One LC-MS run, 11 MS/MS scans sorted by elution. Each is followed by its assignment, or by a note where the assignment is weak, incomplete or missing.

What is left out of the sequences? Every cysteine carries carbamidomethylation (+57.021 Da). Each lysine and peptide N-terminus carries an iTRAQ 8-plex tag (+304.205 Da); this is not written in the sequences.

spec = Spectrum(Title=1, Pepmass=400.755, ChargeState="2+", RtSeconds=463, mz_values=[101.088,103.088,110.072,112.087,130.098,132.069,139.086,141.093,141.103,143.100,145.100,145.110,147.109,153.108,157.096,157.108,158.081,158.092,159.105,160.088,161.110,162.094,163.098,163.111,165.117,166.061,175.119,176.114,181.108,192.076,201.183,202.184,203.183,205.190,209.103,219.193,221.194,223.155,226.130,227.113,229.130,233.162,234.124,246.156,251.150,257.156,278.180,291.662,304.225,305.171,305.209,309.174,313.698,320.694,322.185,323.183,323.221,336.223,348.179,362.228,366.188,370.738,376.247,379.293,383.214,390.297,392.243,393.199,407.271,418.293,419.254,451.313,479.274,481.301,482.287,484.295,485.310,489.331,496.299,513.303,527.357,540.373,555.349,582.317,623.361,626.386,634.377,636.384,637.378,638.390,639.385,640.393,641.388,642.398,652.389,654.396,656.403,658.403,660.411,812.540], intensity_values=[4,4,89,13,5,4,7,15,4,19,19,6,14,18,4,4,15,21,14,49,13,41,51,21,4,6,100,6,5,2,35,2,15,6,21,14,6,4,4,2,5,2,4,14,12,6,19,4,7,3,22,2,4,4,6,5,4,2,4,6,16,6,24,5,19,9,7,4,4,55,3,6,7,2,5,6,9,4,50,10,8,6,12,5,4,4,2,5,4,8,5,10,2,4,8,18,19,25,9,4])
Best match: unassigned

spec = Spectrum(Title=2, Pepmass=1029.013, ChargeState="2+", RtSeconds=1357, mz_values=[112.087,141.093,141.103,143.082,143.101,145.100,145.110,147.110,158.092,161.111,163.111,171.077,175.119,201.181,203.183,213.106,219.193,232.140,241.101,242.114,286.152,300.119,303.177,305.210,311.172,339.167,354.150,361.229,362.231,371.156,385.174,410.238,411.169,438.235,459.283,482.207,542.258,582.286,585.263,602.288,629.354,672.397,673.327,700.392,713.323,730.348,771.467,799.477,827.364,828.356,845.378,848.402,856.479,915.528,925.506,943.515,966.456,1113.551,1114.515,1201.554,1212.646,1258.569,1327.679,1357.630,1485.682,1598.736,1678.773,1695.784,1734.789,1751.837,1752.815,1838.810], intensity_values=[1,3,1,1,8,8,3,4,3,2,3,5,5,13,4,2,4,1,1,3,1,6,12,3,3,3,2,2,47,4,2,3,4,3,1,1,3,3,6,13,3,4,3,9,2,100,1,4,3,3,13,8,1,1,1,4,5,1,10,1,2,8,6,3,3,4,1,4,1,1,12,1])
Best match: none found

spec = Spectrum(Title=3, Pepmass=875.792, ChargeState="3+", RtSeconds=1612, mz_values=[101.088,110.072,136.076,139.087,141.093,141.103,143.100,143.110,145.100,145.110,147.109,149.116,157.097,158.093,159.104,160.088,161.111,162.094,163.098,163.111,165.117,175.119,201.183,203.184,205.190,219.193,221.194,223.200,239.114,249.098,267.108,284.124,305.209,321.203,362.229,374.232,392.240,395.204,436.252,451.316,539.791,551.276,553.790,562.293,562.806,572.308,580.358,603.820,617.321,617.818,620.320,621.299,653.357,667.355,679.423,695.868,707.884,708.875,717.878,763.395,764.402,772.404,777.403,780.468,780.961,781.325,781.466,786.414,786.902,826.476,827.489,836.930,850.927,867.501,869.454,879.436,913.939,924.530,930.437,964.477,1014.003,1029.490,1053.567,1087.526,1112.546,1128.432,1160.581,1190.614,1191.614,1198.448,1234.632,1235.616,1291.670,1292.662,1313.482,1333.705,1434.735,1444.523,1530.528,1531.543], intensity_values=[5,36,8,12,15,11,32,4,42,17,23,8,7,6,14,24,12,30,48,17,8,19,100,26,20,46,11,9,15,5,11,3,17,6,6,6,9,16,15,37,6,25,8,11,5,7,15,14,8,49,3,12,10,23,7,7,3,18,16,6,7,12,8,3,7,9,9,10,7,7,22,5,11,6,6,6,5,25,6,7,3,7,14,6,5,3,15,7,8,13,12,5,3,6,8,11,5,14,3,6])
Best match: no peptide assigned

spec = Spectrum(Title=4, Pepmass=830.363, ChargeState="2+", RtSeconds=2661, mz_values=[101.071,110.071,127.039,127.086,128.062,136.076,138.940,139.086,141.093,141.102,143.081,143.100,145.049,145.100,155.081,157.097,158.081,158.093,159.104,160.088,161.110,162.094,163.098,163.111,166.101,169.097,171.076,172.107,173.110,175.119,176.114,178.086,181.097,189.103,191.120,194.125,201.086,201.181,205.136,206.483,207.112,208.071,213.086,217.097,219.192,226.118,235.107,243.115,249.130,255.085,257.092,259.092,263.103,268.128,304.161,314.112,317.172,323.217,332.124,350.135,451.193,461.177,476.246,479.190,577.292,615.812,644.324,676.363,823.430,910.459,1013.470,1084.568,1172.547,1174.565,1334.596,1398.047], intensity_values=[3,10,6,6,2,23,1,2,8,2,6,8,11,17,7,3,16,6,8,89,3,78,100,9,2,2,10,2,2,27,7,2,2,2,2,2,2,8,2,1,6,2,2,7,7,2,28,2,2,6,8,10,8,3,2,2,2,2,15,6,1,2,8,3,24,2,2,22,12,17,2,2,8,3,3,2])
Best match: no confident match

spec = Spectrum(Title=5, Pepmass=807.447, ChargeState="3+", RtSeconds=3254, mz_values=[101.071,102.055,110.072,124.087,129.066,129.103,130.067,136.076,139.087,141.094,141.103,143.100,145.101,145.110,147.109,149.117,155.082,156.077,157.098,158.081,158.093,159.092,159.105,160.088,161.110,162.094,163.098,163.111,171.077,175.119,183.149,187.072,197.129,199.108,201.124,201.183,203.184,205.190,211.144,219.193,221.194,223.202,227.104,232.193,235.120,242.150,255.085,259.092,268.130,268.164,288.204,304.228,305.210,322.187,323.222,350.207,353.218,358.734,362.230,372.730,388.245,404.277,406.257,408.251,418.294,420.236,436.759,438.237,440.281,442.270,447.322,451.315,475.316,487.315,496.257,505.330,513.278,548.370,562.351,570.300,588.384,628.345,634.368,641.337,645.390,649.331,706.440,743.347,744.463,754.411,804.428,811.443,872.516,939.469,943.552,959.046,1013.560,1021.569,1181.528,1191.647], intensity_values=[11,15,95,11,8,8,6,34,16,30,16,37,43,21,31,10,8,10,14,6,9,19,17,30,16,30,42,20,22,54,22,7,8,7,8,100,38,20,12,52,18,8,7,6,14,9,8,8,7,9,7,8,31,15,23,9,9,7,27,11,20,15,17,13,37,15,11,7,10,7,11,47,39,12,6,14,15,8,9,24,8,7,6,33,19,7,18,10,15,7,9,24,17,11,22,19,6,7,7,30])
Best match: no peptide assigned

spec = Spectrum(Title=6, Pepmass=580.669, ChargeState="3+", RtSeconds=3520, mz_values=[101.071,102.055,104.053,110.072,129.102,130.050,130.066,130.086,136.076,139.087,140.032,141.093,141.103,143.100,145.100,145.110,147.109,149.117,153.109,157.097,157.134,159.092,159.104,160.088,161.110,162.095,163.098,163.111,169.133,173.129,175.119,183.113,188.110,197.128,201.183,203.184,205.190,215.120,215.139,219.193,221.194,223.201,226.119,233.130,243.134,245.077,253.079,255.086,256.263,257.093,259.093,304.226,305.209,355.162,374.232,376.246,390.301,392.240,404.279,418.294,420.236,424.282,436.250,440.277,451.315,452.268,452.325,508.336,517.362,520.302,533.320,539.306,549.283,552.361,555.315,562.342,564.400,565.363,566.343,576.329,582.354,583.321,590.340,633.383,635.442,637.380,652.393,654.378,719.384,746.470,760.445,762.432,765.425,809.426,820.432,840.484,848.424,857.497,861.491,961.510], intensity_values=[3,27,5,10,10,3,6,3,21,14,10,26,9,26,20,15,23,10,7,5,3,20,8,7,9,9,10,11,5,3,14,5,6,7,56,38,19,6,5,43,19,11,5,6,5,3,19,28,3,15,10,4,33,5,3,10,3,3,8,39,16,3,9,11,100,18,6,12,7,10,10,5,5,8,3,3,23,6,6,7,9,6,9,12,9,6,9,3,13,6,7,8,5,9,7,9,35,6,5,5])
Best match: SQLIDELADK (prob. 0.90)
Modified residues: only the fixed ones; Protein: Cohesin subunit SA-2 (STAG2, Q8N3U4)
Interpreted peaks:
101.071: immonium Q
102.055: immonium E
305.209: cleaved tag
392.240: b(1)
451.315: y(1)
520.302: b(2)
566.343: y(2)
633.383: b(3)
637.380: y(3)
746.470: b(4)
861.491: b(5)

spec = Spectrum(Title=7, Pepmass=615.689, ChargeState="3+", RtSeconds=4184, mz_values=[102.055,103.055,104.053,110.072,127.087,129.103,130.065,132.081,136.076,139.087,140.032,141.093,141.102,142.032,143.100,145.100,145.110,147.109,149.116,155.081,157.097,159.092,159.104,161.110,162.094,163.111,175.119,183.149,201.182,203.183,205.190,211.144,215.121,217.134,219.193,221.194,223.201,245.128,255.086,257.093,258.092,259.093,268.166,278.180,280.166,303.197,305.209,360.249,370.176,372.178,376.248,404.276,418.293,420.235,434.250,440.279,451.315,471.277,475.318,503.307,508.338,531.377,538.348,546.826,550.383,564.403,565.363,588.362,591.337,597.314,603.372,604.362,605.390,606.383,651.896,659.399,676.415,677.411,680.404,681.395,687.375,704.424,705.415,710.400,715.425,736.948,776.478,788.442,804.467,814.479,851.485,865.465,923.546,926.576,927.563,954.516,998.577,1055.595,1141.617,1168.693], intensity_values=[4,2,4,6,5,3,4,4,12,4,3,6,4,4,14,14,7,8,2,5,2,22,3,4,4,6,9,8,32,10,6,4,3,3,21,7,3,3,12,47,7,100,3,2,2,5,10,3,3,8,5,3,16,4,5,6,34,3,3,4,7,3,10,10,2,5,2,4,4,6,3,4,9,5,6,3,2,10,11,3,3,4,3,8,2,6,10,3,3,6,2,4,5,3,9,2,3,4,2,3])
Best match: SLTAVFMWPGK (prob. 0.90)
Modified residues: only the fixed ones; Protein: Equilibrative nucleoside transporter 1 (SLC29A1, Q99808)
Interpreted peaks:
104.053: immonium M
159.092: immonium W
303.197: y(3)²⁺
305.209: cleaved tag
451.315: y(1)
508.338: y(2)
588.362: b(3)-H2O
605.390: y(3)
659.399: b(4)-H2O
677.411: b(4)
776.478: b(5)
923.546: b(6)

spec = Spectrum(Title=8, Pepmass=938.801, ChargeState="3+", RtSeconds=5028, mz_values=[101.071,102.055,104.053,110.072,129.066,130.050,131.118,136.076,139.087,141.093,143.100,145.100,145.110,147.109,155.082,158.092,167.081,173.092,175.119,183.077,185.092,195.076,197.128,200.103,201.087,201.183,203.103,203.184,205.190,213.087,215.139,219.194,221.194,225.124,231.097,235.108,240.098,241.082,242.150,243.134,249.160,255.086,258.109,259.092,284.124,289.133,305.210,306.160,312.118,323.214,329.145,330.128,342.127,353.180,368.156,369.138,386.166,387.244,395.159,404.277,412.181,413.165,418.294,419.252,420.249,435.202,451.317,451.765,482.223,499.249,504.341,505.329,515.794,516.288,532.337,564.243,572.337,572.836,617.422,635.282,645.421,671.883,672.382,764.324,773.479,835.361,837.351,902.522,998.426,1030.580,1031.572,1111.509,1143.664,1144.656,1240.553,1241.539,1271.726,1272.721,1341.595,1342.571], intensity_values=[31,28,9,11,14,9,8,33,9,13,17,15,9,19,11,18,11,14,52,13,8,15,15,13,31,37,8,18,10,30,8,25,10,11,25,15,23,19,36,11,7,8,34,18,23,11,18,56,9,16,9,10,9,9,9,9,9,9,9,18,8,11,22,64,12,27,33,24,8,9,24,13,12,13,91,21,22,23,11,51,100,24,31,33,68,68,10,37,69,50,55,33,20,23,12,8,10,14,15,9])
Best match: no confident match

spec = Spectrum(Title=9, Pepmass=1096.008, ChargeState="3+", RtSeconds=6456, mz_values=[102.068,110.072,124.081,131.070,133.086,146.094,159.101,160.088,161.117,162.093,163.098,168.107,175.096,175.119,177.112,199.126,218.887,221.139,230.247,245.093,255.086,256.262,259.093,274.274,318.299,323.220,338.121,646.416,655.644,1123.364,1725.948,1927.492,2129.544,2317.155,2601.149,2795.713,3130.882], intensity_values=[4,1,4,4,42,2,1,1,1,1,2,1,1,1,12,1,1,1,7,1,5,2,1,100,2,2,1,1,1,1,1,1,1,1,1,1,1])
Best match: unidentified

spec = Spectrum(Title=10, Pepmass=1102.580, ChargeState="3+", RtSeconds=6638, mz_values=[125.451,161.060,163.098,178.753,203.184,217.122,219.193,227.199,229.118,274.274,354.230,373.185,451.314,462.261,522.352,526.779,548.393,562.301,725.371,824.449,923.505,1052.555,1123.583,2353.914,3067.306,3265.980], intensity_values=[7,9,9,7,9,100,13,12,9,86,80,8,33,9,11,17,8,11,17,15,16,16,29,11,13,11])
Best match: no peptide assigned

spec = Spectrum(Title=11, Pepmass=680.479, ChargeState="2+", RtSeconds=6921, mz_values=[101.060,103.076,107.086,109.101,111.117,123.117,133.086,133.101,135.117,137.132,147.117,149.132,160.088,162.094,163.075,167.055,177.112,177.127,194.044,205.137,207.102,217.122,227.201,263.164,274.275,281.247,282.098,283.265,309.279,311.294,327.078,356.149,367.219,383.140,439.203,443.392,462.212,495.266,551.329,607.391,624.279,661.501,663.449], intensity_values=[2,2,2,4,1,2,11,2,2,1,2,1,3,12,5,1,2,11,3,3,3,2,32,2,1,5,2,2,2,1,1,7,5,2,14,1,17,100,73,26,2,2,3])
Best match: unassigned

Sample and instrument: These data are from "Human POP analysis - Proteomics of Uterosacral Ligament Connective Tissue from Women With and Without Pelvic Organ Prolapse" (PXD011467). Sampled organism(s): Homo sapiens. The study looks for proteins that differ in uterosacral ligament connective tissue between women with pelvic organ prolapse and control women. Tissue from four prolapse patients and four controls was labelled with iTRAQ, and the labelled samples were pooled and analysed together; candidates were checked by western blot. Recorded for this sample: material: uterosacral ligament connective tissue. Proteolysis was carried out with trypsin. For these measurements the instrument was Q Exactive.